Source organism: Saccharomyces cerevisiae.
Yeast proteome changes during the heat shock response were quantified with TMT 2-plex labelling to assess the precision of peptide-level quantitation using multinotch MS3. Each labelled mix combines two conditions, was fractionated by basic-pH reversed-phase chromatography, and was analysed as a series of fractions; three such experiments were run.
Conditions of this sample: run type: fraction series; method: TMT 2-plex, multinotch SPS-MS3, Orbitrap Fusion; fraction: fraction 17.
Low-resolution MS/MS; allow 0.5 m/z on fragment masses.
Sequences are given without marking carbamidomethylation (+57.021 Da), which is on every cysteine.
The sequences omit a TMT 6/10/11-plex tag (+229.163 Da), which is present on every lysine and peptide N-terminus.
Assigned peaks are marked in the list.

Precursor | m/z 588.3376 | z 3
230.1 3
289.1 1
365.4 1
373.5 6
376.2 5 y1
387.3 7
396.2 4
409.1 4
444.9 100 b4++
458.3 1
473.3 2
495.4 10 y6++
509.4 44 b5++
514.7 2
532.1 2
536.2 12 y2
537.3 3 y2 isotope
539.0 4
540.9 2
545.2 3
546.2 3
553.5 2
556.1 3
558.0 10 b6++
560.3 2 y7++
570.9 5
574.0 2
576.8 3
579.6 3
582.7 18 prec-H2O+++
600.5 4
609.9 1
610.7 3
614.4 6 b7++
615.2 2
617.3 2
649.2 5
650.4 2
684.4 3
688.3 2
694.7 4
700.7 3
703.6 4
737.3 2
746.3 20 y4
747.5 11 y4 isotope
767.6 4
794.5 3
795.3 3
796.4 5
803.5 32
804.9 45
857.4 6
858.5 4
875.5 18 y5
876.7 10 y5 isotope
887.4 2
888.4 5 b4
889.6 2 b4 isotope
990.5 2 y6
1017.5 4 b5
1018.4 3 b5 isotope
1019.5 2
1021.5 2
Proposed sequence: KGEDEPLCK
Match probability: 99%
Elemental formula: C68[13C]12H134N15[15N]3O23S; Monoisotopic mass: 1761.9904 Da; Explained intensity: 58%; Bonds covered: 7 of 8; Source protein: Phosphatidylinositol 4,5-bisphosphate 5-phosphatase INP54 (INP54, Q08227); Taxon: Saccharomyces cerevisiae